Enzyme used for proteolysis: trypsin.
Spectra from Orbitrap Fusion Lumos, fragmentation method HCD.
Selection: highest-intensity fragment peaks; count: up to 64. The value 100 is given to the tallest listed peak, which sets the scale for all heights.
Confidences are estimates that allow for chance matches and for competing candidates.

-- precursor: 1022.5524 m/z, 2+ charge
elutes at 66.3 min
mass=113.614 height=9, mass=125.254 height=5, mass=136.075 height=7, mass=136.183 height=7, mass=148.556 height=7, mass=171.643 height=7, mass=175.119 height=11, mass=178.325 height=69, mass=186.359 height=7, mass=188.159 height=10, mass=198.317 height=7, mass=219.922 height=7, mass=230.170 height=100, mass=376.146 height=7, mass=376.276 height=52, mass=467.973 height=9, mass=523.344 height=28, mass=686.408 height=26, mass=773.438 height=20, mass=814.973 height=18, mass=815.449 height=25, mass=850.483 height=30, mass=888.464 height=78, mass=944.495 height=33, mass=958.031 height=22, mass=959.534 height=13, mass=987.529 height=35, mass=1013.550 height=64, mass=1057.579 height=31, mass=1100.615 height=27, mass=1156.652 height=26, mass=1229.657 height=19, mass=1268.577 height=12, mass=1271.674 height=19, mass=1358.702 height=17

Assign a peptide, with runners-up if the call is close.
ESQAK[TMT6plex]DVIEEYFK[TMT6plex]
Certainty: confident

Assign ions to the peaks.
imm. Y at 136.075; whole tag at 230.170; y1 at 376.276; y2 at 523.344; y3 at 686.408; b5 at 773.438; y9^2 at 814.973; y4 at 815.449; y10^2 at 850.483; b6 at 888.464; y5 at 944.495; y12^2 at 958.031; a7 at 959.534; b7 at 987.529; precursor-H2O^2 at 1013.550; y6 at 1057.579; b8 at 1100.615; y7 at 1156.652; b9 at 1229.657; y8 at 1271.674; b10 at 1358.702

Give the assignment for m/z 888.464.
The m/z 888.464 peak is b6, meaning the first 6 residues (ESQAKD), charge 1+.

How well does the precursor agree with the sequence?
By calculation the m/z is 1022.5538, which means an error of -1.4 ppm.

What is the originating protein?
Small ribosomal subunit protein eS12 (RPS12, P25398), residues 117 to 129.

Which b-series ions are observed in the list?
b5, b6, b7, b8, b9 and b10.